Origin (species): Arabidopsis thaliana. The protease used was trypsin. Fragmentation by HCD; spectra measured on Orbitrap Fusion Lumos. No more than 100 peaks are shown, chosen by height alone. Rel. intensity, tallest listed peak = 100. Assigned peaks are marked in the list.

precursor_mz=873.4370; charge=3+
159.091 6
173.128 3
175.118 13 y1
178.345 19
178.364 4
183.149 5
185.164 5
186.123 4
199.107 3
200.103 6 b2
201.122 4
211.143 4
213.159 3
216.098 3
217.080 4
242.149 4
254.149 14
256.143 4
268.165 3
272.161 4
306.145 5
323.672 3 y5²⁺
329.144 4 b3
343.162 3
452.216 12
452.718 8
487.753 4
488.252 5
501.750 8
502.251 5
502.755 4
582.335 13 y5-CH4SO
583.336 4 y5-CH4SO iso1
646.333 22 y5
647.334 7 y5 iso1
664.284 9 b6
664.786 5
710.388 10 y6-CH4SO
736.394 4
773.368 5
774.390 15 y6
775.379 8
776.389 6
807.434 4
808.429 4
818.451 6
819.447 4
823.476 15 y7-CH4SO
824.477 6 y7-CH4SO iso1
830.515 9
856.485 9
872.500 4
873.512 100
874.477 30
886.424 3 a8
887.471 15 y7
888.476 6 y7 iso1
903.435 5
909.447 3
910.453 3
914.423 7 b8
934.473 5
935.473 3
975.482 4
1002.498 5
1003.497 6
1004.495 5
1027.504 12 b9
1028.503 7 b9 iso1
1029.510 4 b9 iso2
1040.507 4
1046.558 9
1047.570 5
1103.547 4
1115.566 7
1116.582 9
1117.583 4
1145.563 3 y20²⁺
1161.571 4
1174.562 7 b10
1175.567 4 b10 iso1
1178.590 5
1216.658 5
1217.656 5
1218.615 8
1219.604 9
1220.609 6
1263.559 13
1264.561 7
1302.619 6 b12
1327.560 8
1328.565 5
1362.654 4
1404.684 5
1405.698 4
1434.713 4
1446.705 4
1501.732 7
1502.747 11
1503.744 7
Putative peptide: AQEMFGHLLFGADTNVIQPM(ox)NIR, 0.99
Modifications: oxidation on M20 | Molecular formula: C115H180N32O34S2 | Calculated monoisotopic mass: 2617.2781 Da | Cleavages seen: 11 of 22 | Precursor neutral mass: 2617.289 Da